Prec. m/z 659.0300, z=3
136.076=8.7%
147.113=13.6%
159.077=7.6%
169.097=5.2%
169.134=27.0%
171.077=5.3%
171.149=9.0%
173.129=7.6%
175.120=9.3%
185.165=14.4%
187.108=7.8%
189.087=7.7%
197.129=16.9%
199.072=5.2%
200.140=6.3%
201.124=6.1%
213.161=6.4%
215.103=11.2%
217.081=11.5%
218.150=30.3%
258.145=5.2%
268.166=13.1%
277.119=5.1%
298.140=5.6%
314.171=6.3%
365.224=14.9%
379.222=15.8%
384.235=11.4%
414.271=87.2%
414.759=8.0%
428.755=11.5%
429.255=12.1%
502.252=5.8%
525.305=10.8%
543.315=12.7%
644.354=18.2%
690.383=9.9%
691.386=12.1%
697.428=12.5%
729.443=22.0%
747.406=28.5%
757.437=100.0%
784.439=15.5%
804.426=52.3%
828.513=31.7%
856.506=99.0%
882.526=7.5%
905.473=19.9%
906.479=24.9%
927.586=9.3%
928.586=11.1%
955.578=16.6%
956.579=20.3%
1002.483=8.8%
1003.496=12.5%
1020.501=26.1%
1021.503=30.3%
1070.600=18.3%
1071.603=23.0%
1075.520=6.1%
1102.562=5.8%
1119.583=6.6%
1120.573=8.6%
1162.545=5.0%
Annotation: y1 +K (147.113), y2 +A (218.150), y4 +PV (414.271), y5 +E (543.315), y6 +F (690.383), y7 +G (747.406), y8 +G (804.426), y9 +T (905.473), y10 +D (1020.501), b4 (384.235), b6 +PY (644.354), b7 +L (757.437), b7++ (379.222), b8 +V (856.506), b8++ (428.755), b9 +V (955.578), b10 +D (1070.600), y2-NH3 (201.124), y5-H2O (525.305), y10-H2O (1002.483), b18-NH3++ (906.479), a3 (200.140), a7 (729.443), a8 (828.513), TG internal (159.077), PV-CO internal (169.134), LV-CO internal (185.165), VD-CO internal (187.108), DT-CO internal (189.087), PV internal (197.129), DT-H2O internal (199.072), LV internal (213.161), VD internal (215.103), DT internal (217.081), PVA internal (268.166), FE internal (277.119), VVD internal (314.171), imm. Y (136.076), b8++ iso1 (429.255), y10 iso1 (1021.503), b10 iso1 (1071.603)
First choice: VGARPYLVVDTGGFEPVAK
Match confidence: 0.99
PTMs: none; Formula: C91H143N23O26; Explained intensity: 81%; Backbone bonds with an ion: 13 of 18; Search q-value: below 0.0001; Protein match: GTPase Der (engA, A0AA88Z3B6); Order not shown by the fragments: V1-R4, P5-Y6, P16-V17

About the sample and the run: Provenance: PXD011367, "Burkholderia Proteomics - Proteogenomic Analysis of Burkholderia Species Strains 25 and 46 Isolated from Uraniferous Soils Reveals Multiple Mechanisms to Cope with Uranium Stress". Sample organism: Burkholderia sp. H5.7(2011). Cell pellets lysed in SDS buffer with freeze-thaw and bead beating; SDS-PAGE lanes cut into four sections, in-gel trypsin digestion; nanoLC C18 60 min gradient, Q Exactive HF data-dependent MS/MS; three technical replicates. Conditions of this sample: strain: SRS-46; genome: SAMN08567954; material: cells; treatment: untreated (no uranium); dose: 0 µM uranium; time: 1 day; medium: 4 M medium with 0.04% yeast extract. The proteins had been digested by trypsin.